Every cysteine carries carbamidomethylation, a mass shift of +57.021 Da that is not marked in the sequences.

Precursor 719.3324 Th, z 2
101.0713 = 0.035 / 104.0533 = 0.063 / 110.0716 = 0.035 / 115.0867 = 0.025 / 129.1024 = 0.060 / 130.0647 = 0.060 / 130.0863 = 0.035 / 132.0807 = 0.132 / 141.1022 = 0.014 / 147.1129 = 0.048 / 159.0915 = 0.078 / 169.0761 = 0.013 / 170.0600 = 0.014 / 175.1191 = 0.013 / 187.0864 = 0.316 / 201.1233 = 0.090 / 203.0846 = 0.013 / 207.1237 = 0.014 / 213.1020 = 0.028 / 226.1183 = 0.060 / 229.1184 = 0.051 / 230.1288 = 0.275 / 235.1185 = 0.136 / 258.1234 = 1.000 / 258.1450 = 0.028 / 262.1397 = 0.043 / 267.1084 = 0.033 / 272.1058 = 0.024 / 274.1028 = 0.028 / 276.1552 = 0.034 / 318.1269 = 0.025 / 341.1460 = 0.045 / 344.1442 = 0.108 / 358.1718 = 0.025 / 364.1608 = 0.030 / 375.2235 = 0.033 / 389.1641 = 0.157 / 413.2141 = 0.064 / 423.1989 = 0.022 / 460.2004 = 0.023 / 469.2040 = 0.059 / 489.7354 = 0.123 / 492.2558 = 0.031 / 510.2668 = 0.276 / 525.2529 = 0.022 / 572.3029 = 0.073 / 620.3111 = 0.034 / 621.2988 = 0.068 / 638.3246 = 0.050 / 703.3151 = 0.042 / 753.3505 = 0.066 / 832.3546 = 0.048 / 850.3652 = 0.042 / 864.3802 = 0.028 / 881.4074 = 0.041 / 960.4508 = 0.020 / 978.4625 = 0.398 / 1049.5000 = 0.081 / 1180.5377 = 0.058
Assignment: AWMAPQDQPHEK
Match probability: 99%
Also possible: none close
Formula: C63H92N18O19S; Calculated mass: 1436.6507 Da; Precursor error: -0.3 ppm; Matched intensity: 75%; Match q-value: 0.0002
Ion assignments:
ion	m/z
y1	147.1129
y2	276.1552
y3	413.2141
y4	510.2668
y5	638.3246
y6	753.3505
y7	881.4074
y8	978.4625
y8++	489.7354
y9	1049.5000
y9++	525.2529
y10	1180.5377
b2	258.1234
b3	389.1641
b4	460.2004
y1-H2O	129.1024
y1-NH3	130.0863
y2-H2O	258.1450
y4-H2O	492.2558
y5-H2O	620.3111
y5-NH3	621.2988
y7-NH3	864.3802
y8-H2O	960.4508
a2	230.1288
MA internal	203.0846
PH-CO internal	207.1237
PQ internal	226.1183
PH internal	235.1185
HE internal	267.1084
WM internal	318.1269
PQD internal	341.1460
PHE internal	364.1608
PQDQ internal	469.2040
PQDQPH internal	703.3151
imm. Q	101.0713
imm. M	104.0533
imm. H	110.0716
imm. W	159.0915

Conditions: Organism of origin: Synechococcus elongatus PCC 7942 = FACHB-805. The study examines how thylakoid membranes and photosynthetic complexes are formed in the cyanobacterium Synechococcus elongatus PCC 7942. Thylakoid biogenesis was modulated by light: cultures were grown 14 days under growth light or high light, then the high-light culture was moved to low light for 5 days. Thylakoid membrane proteomes were compared across these stages by label-free quantification. Experimental condition: strain: PCC 7942; material: isolated thylakoid membranes; genotype: wild type; medium: BG11; treatment: growth light (40 µmol photons m-2 s-1); time: 14 days. The proteins were cleaved with trypsin. The instrument was Q Exactive.